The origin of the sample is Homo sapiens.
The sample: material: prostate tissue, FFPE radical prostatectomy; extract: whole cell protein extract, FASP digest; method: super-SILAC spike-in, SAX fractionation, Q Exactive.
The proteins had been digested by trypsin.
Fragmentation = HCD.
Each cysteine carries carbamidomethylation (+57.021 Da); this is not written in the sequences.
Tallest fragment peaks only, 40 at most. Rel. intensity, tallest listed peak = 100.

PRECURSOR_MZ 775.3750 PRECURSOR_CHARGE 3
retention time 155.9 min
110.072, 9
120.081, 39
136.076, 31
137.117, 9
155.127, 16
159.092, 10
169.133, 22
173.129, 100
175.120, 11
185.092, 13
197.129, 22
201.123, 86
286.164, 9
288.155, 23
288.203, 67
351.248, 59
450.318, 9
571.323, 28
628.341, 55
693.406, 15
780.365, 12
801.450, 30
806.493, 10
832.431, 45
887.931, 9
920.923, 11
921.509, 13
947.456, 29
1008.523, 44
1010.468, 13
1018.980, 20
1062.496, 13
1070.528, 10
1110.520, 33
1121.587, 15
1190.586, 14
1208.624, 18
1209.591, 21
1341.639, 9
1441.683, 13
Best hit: SLSPVFN[Deamidated]HTMVYDGFGPADLR
How sure: 99%
Could also be: n/a
Modified residues: deamidation on N7 | Formula: C105H154N26O32S | Theoretical neutral mass: 2323.0943 Da | Matched intensity: 70% | Bonds covered: 12 of 20 | Protein: Synaptotagmin-like protein 1 (SYTL1, Q8IYJ3) | Species: Homo sapiens | Precursor neutral mass: 2323.103 Da | Stretches of unproven order: S1-L2, P4-V5, F6-H8, T9-M10, G14-F15, P17-D19
Assignments:
110.072, 9 = imm(H)
120.081, 39 = imm(F)
136.076, 31 = imm(Y)
137.117, 9 = ?
155.127, 16 = ?
159.092, 10 = ?
169.133, 22 = int. PV-CO
173.129, 100 = a2
175.120, 11 = y1
185.092, 13 = int. SP
197.129, 22 = int. PV
201.123, 86 = b2
286.164, 9 = y5++
288.155, 23 = b3
288.203, 67 = y2
351.248, 59 = ?
450.318, 9 = ?
571.323, 28 = y5
628.341, 55 = y6
693.406, 15 = ?
780.365, 12 = ?
801.450, 30 = ?
806.493, 10 = ?
832.431, 45 = y8
887.931, 9 = ?
920.923, 11 = y16++
921.509, 13 = ?
947.456, 29 = y9
1008.523, 44 = ?
1010.468, 13 = y18-NH3++
1018.980, 20 = y18++
1062.496, 13 = y19++
1070.528, 10 = ?
1110.520, 33 = y10
1121.587, 15 = ?
1190.586, 14 = ?
1208.624, 18 = ?
1209.591, 21 = y11
1341.639, 9 = ?
1441.683, 13 = y13